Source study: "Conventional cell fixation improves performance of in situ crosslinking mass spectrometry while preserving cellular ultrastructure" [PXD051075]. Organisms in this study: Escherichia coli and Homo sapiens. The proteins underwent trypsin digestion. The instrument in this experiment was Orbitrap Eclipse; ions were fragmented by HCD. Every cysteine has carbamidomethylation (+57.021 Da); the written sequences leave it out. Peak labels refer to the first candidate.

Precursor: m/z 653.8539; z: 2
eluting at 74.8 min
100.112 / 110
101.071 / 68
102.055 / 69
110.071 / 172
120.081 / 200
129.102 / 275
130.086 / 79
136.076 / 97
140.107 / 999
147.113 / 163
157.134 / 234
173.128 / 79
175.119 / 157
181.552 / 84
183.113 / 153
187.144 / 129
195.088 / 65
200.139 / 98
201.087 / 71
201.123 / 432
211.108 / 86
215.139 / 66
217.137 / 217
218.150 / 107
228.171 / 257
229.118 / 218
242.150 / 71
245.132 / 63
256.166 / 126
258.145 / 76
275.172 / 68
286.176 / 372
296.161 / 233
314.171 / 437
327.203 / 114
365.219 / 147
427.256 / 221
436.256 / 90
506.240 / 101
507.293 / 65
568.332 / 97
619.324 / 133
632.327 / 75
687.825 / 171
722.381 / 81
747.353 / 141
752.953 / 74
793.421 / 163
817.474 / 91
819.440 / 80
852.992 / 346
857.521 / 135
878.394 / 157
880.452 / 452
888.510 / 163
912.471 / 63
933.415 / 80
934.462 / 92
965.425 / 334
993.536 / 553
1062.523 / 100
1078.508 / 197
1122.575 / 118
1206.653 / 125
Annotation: 147.113 -> y1, 218.150 -> y2, 365.219 -> y3, 436.256 -> y4, 507.293 -> y5, 722.381 -> y7, 793.421 -> y8, 880.452 -> y9, 993.536 -> y10, 1122.575 -> y11, 314.171 -> b2, 427.256 -> b3, 129.102 -> y1-18, 130.086 -> y1-17, 200.139 -> y2-18, 201.123 -> y2-17, 296.161 -> b2-18, 157.134 -> a1, 286.176 -> a2, 102.055 -> imm. E, 120.081 -> imm. F
Peptide matches:
* K[Propionyl]ELSANTAAFAK: probable, 85%
Calculated mass: 1305.6929 Da | Share of listed intensity explained: 42% | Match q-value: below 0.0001 | Species: Homo sapiens | Precursor neutral mass: 1305.693 Da | Order not fixed by the main ion series: N6-T7